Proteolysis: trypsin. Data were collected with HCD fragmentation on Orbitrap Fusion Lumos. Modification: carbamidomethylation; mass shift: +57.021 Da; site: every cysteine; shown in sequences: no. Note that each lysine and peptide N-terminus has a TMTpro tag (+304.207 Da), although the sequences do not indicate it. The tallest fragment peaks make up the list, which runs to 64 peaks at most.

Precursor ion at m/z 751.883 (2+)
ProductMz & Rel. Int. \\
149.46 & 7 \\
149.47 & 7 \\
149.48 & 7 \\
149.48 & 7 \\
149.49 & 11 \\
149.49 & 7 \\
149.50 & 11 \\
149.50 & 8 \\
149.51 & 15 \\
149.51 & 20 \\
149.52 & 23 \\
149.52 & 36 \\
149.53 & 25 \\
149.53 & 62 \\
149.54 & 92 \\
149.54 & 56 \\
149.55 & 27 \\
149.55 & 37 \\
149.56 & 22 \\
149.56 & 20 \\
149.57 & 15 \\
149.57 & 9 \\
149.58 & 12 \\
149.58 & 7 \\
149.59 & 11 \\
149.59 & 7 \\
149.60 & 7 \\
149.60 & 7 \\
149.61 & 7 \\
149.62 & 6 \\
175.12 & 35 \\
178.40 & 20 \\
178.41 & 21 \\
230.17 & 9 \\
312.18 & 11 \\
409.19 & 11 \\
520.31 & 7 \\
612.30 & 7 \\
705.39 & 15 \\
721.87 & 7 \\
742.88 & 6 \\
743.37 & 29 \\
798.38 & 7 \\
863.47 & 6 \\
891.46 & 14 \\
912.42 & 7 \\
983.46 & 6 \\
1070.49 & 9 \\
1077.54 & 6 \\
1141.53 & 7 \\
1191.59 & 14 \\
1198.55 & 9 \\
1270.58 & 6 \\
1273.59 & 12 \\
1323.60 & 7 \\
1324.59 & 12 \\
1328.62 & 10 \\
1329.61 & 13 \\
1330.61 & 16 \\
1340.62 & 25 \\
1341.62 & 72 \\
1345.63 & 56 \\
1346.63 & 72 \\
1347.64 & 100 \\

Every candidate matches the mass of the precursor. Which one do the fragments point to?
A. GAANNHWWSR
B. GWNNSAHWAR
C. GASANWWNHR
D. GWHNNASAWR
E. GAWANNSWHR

Option C. Matched b and y ions stand at 4 for A, 3 for B, 13 for C, 3 for D and 6 for E.

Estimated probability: 99%
Identified fragments: 175.12 y1; 312.18 y2; 612.30 y4; 798.38 y5; 912.42 y6; 983.46 y7; 1070.49 y8; 1141.53 y9; 520.31 b3; 705.39 b5; 891.46 b6; 1077.54 b7; 1191.59 b8; 409.19 y3-NH3; 863.47 a6; 742.88 precursor-H2O(2+); 743.37 precursor-NH3(2+)